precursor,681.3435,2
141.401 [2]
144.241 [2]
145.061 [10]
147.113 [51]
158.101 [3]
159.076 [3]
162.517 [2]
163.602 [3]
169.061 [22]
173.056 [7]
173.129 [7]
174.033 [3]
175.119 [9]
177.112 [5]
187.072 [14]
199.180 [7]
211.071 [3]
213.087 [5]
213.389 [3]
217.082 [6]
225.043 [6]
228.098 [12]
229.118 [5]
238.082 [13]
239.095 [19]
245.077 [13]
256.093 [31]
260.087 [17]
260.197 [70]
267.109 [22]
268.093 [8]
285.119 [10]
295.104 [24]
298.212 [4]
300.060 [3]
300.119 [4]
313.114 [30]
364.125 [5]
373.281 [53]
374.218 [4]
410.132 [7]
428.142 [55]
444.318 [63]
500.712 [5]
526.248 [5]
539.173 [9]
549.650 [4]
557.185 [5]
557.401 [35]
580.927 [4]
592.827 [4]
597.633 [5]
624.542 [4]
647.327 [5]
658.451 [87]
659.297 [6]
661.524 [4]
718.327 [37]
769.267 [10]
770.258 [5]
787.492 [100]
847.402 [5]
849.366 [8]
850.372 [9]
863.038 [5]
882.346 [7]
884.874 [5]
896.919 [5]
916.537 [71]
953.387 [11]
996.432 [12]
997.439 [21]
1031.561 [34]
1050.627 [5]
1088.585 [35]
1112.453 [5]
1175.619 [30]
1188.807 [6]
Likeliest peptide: EGSGDEETLALLK
Confidence in the match: confident
Could also be: none
Chemical formula: C57H96N14O24
Theoretical neutral mass: 1360.6722 Da
Share of listed intensity explained: 67%
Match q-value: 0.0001
Source protein: HECT domain E3 ubiquitin protein ligase 4 (Hectd4, E9Q2E4)
Species: Mus musculus
Order taken from the database: E1-G2
Peak annotations: 147.113 [y1], 260.197 [y2], 373.281 [y3], 444.318 [y4], 557.401 [y5], 658.451 [y6], 787.492 [y7], 916.537 [y8], 1031.561 [y9], 1088.585 [y10], 1175.619 [y11], 187.072 [b2], 169.061 [b2-H2O], 256.093 [b3-H2O], 313.114 [b4-H2O], 428.142 [b5-H2O], 557.185 [b6-H2O], 159.076 [a2], 145.061 [GS internal], 173.056 [GD internal], 217.082 [DE-CO internal], 245.077 [DE internal], 260.087 [SGD internal], 298.212 [LAL internal]

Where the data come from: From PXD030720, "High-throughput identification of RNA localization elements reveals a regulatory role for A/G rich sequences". The sample analysed here came from Mus musculus. The sample: material: RNA pull-down eluate from differentiated neuronal cell lysate; extract: desthiobiotinylated RNA affinity purification. Proteins were proteolysed with trypsin. Acquired on Q Exactive HF. Multiply charged fragments may be listed at their singly charged m/z, since the data were charge-deconvoluted.